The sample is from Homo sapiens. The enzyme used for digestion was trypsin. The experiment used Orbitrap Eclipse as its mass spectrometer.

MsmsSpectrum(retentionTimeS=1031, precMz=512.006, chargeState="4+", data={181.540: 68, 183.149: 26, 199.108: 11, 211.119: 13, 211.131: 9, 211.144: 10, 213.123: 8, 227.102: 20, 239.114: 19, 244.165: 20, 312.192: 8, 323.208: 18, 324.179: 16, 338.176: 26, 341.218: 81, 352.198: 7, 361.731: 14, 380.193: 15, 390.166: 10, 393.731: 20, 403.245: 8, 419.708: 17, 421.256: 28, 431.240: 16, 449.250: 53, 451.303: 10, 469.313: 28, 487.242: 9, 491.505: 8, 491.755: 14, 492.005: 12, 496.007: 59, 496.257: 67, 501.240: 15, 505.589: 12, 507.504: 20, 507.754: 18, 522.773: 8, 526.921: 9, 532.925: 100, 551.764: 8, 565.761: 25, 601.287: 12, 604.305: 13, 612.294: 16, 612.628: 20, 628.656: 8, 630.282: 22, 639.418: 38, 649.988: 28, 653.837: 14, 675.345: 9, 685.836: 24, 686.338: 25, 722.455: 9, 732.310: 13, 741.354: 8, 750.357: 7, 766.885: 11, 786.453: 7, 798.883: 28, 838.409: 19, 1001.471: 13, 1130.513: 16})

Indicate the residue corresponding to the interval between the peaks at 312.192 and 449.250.
Observed 137.058, residue mass 137.059, matched to histidine (H).

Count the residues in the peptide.
The peptide has 17 residues.

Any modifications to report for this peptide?
Yes, the peptide is modified: oxidation on M11.

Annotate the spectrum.
244.165 y2, 341.218 y3, 469.313 y4, 639.418 y6, 786.453 y7, 393.731 y7²⁺, 522.773 y9²⁺, 604.305 y10²⁺, 685.836 y11²⁺, 750.357 y12²⁺, 798.883 y13²⁺, 532.925 y13³⁺, 612.294 y15³⁺, 649.988 y16³⁺, 211.144 b2, 312.192 b3, 449.250 b4, 675.345 b6, 338.176 b6²⁺, 838.409 b7, 419.708 b7²⁺, 1001.471 b8, 501.240 b8²⁺, 1130.513 b9, 565.761 b9²⁺, 630.282 b10²⁺, 732.310 b12²⁺, 601.287 b15³⁺, 323.208 y3-H2O, 451.303 y4-H2O, 722.455 y7-CH4SO, 361.731 y7-CH4SO²⁺, 653.837 y11-CH4SO²⁺, 741.354 y12-H2O²⁺, 766.885 y13-CH4SO²⁺, 431.240 b4-H2O, 183.149 a2, 421.256 a4, 496.007 parent-CH4SO⁴⁺, 507.504 parent-H2O⁴⁺, 507.754 parent-NH3⁴⁺, 199.108 internal-PE-CO, 211.119 internal-TH-CO, 227.102 internal-PE, 239.114 internal-TH, 352.198 internal-LTH, 390.166 internal-PEY, 496.257 parent-CH4SO⁴⁺ M+1, 612.628 y15³⁺ M+1, 686.338 y11²⁺ M+1

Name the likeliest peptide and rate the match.
  PLTHPEYYEEM(+15.99)GIKPPK, probability 99%

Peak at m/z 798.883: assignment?
Ion: y13²⁺. m/z: 798.883. Corresponds to the last 13 residues (PEYYEEMGIKPPK), charge 2+.

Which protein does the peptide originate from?
26S proteasome regulatory subunit 4 (PSMC1, P62191), residues 204 to 220.

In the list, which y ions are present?
y2, y3, y4, y6, y7, y9, y10, y11, y12, y13, y15 and y16.